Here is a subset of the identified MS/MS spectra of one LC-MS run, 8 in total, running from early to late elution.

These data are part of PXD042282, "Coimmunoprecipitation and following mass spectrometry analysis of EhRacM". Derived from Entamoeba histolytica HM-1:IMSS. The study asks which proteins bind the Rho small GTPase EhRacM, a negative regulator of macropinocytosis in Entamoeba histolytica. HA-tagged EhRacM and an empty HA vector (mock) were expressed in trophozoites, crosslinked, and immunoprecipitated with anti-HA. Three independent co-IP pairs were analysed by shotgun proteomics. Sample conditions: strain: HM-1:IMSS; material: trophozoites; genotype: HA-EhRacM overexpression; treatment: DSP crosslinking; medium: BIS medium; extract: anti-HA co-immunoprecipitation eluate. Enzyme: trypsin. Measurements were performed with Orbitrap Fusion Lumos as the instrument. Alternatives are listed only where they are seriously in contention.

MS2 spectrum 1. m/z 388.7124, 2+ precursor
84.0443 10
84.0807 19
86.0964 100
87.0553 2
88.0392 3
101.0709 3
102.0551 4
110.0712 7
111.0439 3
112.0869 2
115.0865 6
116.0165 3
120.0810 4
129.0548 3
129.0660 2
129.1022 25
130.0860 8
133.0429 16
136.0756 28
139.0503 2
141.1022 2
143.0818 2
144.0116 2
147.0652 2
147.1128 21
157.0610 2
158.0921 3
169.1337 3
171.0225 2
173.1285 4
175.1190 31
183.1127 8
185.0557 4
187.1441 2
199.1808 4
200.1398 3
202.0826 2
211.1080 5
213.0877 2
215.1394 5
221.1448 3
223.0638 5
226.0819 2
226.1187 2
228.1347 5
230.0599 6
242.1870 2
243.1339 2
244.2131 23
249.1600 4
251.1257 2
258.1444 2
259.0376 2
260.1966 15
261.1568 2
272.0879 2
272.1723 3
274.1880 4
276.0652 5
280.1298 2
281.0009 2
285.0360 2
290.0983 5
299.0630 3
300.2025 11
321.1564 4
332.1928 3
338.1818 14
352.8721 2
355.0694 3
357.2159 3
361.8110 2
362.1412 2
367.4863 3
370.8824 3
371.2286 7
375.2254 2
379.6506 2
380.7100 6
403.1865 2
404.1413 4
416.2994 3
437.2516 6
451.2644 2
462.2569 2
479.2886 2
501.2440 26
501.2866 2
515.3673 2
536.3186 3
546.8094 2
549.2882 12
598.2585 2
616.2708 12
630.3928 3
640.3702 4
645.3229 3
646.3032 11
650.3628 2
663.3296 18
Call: LNSSDLK
Estimated probability: 99%
Not ruled out: none
Modified residues: none
Precursor mass error: +3.4 ppm
Measured neutral mass: 775.410 Da
Assignments: immonium K-NH3 = 84.08, immonium L/I = 86.10, immonium N = 87.06, immonium D = 88.04, y1-H2O = 129.10, y1-NH3 = 130.09, y1 = 147.11, a2 = 200.14, b2-NH3 = 211.11, b2 = 228.13, y2-H2O = 242.19, y2 = 260.20, int SSD-H2O = 272.09, int SSD = 290.10, y3-H2O = 357.22, y3 = 375.23, int NSSD = 404.14, y4 = 462.26, y5 = 549.29, y6-H2O = 645.32, y6-NH3 = 646.30, y6 = 663.33

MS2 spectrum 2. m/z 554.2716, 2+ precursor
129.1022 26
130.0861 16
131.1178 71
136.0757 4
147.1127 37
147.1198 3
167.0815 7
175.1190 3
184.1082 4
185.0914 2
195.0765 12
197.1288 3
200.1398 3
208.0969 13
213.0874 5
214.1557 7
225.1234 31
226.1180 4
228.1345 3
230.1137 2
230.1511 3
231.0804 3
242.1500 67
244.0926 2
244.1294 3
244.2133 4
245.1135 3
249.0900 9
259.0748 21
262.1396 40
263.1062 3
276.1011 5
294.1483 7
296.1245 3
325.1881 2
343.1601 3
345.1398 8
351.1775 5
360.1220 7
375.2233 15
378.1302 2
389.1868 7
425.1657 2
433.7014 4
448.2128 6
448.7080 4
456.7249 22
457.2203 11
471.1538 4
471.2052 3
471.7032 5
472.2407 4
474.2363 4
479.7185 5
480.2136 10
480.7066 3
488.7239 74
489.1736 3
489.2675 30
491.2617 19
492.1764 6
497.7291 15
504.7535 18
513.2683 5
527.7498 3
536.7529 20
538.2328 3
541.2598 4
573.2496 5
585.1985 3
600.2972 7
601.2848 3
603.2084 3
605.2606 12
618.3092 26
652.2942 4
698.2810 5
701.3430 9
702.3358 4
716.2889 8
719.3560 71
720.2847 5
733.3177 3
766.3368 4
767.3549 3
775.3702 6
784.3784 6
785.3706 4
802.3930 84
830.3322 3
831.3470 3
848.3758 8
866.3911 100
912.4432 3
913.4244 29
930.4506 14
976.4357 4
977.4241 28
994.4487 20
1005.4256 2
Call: IQM(ox)TENLDK
Estimated probability: 99%
Not ruled out: none
Modified residues: oxidation on M3
Precursor mass error: +0.8 ppm
Measured neutral mass: 1106.529 Da
Assignments: y1-H2O = 129.10, y1-NH3 = 130.09, y1 = 147.11, int NL-CO = 200.14, a2 = 214.16, b2-NH3 = 225.12, int NL = 228.13, int M(ox)T-H2O = 231.08, b2 = 242.15, int EN = 244.09, y2-H2O = 244.13, y2-NH3 = 245.11, int M(ox)T = 249.09, y2 = 262.14, int QM(ox) = 276.10, b3-CH4SO = 325.19, int NLD = 343.16, int TEN = 345.14, y6-H2O²⁺ = 351.18, int M(ox)TE-H2O = 360.12, y3 = 375.22, int M(ox)TE = 378.13, b3 = 389.19, y7²⁺ = 433.70, y4-NH3 = 472.24, y8-H2O²⁺ = 488.72, y4 = 489.27, int M(ox)TEN = 492.18, y8²⁺ = 497.73, y5-H2O = 600.30, y5-NH3 = 601.28, y5 = 618.31, y6-H2O = 701.34, y6-NH3 = 702.34, b6-NH3 = 716.29, y6 = 719.36, b6 = 733.32, y7-CH4SO = 802.39, y7-H2O = 848.38, y7 = 866.39, y8-CH4SO = 930.45, y8-H2O = 976.44, y8-NH3 = 977.42, y8 = 994.45

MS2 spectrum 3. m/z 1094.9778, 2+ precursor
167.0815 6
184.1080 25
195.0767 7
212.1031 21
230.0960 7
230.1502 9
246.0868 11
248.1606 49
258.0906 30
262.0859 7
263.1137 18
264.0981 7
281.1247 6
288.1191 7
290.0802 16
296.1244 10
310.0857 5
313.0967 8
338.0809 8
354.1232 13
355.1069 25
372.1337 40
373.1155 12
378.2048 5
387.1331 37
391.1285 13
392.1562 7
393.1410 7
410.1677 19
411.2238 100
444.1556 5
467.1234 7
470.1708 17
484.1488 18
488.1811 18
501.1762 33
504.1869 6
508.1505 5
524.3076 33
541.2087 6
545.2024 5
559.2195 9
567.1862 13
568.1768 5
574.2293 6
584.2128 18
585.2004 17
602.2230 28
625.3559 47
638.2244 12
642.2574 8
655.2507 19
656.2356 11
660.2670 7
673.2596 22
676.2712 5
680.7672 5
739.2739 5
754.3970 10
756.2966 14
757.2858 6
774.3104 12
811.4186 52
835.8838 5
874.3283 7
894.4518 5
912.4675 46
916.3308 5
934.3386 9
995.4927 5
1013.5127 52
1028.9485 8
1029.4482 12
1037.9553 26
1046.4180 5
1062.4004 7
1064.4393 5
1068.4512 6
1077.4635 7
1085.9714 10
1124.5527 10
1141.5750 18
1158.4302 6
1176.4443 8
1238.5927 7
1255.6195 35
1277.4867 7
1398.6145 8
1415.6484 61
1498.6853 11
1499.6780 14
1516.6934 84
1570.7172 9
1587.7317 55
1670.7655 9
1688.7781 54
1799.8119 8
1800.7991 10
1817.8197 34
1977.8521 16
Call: NPC(cam)ETATC(cam)NQTTGETIYTK
Estimated probability: 99%
Not ruled out: none
Modified residues: carbamidomethylation on C3 and carbamidomethylation on C8
Precursor mass error: -0.1 ppm
Measured neutral mass: 2187.941 Da
Assignments: a2 = 184.11, b2-NH3 = 195.08, b2 = 212.10, int PC(cam)-CO = 230.10, y2-H2O = 230.15, y2 = 248.16, int PC(cam) = 258.09, int TC(cam) = 262.09, int TGE = 288.12, int C(cam)E = 290.08, b3-H2O = 354.12, b3-NH3 = 355.11, b3 = 372.13, int C(cam)ET-H2O = 373.12, int TIY = 378.20, int PC(cam)E = 387.13, int C(cam)ET = 391.13, y3 = 411.22, b4-NH3 = 484.15, int PC(cam)ET = 488.18, b4 = 501.18, int TC(cam)NQ = 504.19, y4 = 524.31, int PC(cam)ETA = 559.22, a5 = 574.23, b5-H2O = 584.21, b5-NH3 = 585.20, b5 = 602.22, y5 = 625.36, b6-H2O = 655.25, b6-NH3 = 656.24, int PC(cam)ETAT = 660.27, b6 = 673.26, y6 = 754.40, b7-H2O = 756.30, b7-NH3 = 757.29, b7 = 774.31, y7 = 811.42, y15-H2O²⁺ = 835.88, y8-H2O = 894.45, y8 = 912.47, b8-H2O = 916.33, b8 = 934.34, y9 = 1013.51, y18-H2O²⁺ = 1028.95, y18-NH3²⁺ = 1029.45, y18²⁺ = 1037.96, prec-H2O²⁺ = 1085.97, y10-NH3 = 1124.55, y10 = 1141.58, b10-H2O = 1158.43, b10 = 1176.44, y11-NH3 = 1238.59, y11 = 1255.62, b11 = 1277.49, y12-NH3 = 1398.61, y12 = 1415.65, y13-H2O = 1498.69, y13-NH3 = 1499.68, y13 = 1516.69, y14-NH3 = 1570.72, y14 = 1587.73, y15-H2O = 1670.77, y15 = 1688.78, y16-H2O = 1799.81, y16-NH3 = 1800.80, y16 = 1817.82, y17 = 1977.85

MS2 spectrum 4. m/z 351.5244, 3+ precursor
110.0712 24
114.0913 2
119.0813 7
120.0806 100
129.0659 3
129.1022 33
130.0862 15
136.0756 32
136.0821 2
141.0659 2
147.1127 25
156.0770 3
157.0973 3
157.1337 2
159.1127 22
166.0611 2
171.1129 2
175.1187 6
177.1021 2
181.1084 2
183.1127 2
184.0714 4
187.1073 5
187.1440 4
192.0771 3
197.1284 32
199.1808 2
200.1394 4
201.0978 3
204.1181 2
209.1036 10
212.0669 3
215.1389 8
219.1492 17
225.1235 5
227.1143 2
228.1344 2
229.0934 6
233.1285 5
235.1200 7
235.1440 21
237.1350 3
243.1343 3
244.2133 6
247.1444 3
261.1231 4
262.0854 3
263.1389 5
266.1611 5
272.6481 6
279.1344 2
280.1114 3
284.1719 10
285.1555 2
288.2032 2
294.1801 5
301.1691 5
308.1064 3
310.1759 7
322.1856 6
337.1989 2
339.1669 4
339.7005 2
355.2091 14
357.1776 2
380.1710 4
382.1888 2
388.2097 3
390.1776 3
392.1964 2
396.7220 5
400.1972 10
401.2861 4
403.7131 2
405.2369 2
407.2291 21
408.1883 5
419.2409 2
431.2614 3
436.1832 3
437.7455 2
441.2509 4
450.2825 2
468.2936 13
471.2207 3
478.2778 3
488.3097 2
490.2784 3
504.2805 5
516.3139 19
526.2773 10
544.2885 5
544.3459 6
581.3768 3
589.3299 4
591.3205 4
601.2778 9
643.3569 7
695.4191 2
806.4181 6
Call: FVYVHPYK
Estimated probability: 99%
Not ruled out: none
Modified residues: none
Precursor mass error: +2.2 ppm
Measured neutral mass: 1051.551 Da
Assignments: immonium H = 110.07, immonium F = 120.08, y1-H2O = 129.10, y1-NH3 = 130.09, immonium Y = 136.08, y1 = 147.11, y3²⁺ = 204.12, a2 = 219.15, b2 = 247.14, y4²⁺ = 272.65, y2 = 310.18, y5²⁺ = 322.19, b3-H2O = 392.20, int YVH = 400.20, y6²⁺ = 403.71, y3 = 407.23, y4-H2O = 526.28, y4 = 544.29, y5 = 643.36, y6 = 806.42
Another precursor seems to contribute: ELNNLLAHK, charge 3, m/z 351.20; its peaks: b2 = 243.13, y2 = 284.17, y3 = 355.21, b3 = 357.18, y4 = 468.29, b4 = 471.22, y5 = 581.38, y6 = 695.42

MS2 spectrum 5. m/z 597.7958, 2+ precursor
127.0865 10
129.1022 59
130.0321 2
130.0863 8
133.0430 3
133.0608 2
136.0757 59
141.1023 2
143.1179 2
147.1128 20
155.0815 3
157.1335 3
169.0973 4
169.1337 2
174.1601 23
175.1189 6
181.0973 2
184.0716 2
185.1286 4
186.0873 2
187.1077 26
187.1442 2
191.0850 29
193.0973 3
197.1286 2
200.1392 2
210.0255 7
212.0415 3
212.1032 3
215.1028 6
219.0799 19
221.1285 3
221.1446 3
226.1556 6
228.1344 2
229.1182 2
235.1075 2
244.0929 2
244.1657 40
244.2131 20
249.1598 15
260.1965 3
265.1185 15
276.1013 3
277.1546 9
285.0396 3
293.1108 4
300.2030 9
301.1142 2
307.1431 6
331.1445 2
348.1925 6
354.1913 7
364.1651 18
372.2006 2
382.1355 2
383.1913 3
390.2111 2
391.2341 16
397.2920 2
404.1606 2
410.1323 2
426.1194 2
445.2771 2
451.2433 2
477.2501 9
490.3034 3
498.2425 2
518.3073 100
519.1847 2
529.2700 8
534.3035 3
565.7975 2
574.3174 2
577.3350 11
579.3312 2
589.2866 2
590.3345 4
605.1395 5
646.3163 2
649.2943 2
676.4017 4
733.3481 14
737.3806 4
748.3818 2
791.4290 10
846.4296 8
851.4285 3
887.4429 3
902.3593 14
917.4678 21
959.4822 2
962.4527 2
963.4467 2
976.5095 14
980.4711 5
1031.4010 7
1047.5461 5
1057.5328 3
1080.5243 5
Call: M(ox)AGQDVSVFPK
Estimated probability: 99%
Not ruled out: none
Modified residues: oxidation on M1
Precursor mass error: +1.7 ppm
Measured neutral mass: 1193.577 Da
Assignments: y1-H2O = 129.10, y1-NH3 = 130.09, y1 = 147.11, b2-CH4SO = 155.08, a2 = 191.09, b3-CH4SO = 212.10, b2 = 219.08, y2-H2O = 226.16, y2 = 244.17, b3 = 276.10, int GQD = 301.11, y3 = 391.23, b4 = 404.16, y8-H2O²⁺ = 451.24, y4 = 490.30, b5 = 519.18, prec-CH4SO²⁺ = 565.80, y5 = 577.34, prec-NH3²⁺ = 589.29, y6 = 676.40, y7 = 791.43, y9-NH3 = 959.48, y9 = 976.51, y10 = 1047.55
Another precursor seems to contribute: IYAISENVER, charge 2, m/z 597.31; its peaks: y1 = 175.12, b2 = 277.15, b3 = 348.19, y5 = 646.32, y6 = 733.35, y7 = 846.43, y8 = 917.47

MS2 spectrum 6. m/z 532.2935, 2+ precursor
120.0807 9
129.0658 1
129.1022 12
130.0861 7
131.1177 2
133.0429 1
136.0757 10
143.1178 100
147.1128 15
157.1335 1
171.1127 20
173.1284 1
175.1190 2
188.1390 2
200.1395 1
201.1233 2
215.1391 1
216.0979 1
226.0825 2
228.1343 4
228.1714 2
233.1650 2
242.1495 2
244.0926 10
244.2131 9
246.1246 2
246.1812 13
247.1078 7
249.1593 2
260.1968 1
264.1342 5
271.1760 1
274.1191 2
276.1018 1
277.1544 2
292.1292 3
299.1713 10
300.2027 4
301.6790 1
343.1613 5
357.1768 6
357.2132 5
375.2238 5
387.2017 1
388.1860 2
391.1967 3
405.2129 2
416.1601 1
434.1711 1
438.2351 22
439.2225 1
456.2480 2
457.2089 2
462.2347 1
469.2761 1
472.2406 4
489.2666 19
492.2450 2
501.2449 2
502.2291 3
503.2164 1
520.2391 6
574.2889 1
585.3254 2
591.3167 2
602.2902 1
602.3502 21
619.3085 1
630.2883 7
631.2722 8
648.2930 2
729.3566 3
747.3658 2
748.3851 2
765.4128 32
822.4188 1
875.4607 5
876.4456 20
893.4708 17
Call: GIQYLNEVK
Estimated probability: 99%
Not ruled out: none
Modified residues: none
Precursor mass error: +1.4 ppm
Measured neutral mass: 1062.572 Da
Assignments: y1-H2O = 129.10, y1-NH3 = 130.09, immonium Y = 136.08, a2 = 143.12, y1 = 147.11, b2 = 171.11, int LN-CO = 200.14, int NE-CO = 216.10, int NE-H2O = 226.08, int LN = 228.13, y2-H2O = 228.17, int IQ = 242.15, int NE = 244.09, y2 = 246.18, int YL-CO = 249.16, int QY-CO = 264.13, a3 = 271.18, int YL = 277.15, int QY = 292.13, b3 = 299.17, y5²⁺ = 301.68, int NEV = 343.16, int LNE = 357.18, y3-H2O = 357.21, y3 = 375.22, int YLN = 391.20, int IQY = 405.21, y7-H2O²⁺ = 438.24, int LNEV = 456.25, b4 = 462.23, y4-NH3 = 472.24, y4 = 489.27, int YLNE = 520.24, y5-NH3 = 585.33, y5 = 602.35, y6-NH3 = 748.39, y6 = 765.41, y7-H2O = 875.46, y7-NH3 = 876.45, y7 = 893.47

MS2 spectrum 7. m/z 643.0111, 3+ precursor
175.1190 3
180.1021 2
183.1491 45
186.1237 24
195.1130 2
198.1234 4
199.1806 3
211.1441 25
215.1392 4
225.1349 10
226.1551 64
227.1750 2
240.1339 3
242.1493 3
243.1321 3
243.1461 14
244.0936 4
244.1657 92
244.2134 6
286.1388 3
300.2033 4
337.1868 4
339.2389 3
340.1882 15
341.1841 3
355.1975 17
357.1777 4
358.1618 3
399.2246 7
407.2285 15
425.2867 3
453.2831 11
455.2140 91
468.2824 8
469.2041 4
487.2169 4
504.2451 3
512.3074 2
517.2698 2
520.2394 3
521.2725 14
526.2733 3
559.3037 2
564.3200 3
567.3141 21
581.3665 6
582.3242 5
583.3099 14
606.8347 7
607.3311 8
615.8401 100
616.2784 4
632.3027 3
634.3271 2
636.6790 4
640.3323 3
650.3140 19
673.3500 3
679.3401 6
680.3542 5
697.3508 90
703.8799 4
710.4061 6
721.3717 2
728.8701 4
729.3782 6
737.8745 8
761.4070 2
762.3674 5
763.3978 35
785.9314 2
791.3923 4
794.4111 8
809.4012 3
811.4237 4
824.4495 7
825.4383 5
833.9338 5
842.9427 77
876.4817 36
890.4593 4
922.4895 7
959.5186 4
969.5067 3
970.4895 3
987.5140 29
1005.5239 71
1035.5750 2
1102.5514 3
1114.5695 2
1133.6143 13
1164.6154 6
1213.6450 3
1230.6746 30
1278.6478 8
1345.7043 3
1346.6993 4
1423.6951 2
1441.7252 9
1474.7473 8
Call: GGKPIEDPKELLENYPK
Estimated probability: 99%
Not ruled out: none
Modified residues: none
Precursor mass error: +0.8 ppm
Measured neutral mass: 1926.011 Da
Assignments: int PI-CO = 183.15, int GK = 186.12, int LL-CO = 199.18, int PI = 211.14, int IE-CO = 215.14, b3-H2O = 225.13, y2-H2O = 226.16, int LL = 227.18, int IE = 243.13, b3 = 243.15, int EN = 244.09, y2 = 244.17, int PKE-H2O = 337.19, int KPI = 339.24, int PIE = 340.19, int DPK = 341.18, int PKE = 355.20, int LEN = 357.18, int IED = 358.16, y3 = 407.23, a5 = 425.29, b5 = 453.28, int PIED = 455.21, int KPIE = 468.28, y4-NH3 = 504.25, b10-H2O²⁺ = 517.27, int LENY = 520.24, y4 = 521.27, b10²⁺ = 526.27, b6-H2O = 564.32, y9²⁺ = 567.31, int PKELL = 581.37, b6 = 582.32, y10-H2O²⁺ = 606.83, y10-NH3²⁺ = 607.33, y10²⁺ = 615.84, y5-H2O = 632.30, y5 = 650.31, y11²⁺ = 673.35, b7-H2O = 679.34, b7 = 697.35, b13²⁺ = 703.88, int PKELLE = 710.41, y12-H2O²⁺ = 728.87, y12-H2O²⁺+i = 729.38, y12²⁺ = 737.87, y6 = 763.40, b8 = 794.41, y14²⁺ = 842.94, y7 = 876.48, b9 = 922.49, y8-H2O = 987.51, y8 = 1005.52, y9 = 1133.61, b11 = 1164.62, y10-NH3 = 1213.65, y10 = 1230.67, y11 = 1345.70, y11+i = 1346.70, y12 = 1474.75

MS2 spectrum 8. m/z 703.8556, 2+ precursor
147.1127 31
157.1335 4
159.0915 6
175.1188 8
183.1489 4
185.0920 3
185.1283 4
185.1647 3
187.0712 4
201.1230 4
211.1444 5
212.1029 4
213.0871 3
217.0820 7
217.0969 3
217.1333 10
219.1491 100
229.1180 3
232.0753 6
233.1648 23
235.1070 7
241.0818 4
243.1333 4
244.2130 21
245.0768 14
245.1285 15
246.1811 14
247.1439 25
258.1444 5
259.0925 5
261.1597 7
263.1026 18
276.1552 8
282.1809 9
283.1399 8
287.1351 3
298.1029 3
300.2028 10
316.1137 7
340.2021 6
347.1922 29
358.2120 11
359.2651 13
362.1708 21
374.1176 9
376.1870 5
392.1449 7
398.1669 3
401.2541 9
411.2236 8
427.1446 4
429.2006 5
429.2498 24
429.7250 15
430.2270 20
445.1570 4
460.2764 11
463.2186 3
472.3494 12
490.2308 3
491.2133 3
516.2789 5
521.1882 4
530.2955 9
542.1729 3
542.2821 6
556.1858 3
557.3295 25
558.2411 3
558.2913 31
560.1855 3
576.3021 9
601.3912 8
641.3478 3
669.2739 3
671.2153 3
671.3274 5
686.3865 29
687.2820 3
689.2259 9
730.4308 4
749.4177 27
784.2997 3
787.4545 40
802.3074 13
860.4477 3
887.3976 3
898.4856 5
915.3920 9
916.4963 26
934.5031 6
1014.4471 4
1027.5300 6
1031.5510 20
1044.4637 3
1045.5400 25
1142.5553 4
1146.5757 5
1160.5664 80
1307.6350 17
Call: VFDEEGEELLVK
Estimated probability: 99%
Not ruled out: none
Modified residues: none
Precursor mass error: -0.7 ppm
Measured neutral mass: 1405.697 Da
Assignments: y1 = 147.11, a2 = 219.15, y2 = 246.18, b2 = 247.14, int EEG-H2O = 298.10, int EEG = 316.11, y3 = 359.27, b3 = 362.17, int DEE = 374.12, int FDE = 392.14, int GEEL = 429.20, int EEGE = 445.16, a4 = 463.22, y4 = 472.35, b4 = 491.21, int FDEE = 521.19, y5 = 601.39, y6 = 730.43, y7 = 787.45, y8-H2O = 898.49, y8 = 916.50, y9-H2O = 1027.53, y9 = 1045.54, y10-H2O = 1142.56, y10 = 1160.57, y11 = 1307.64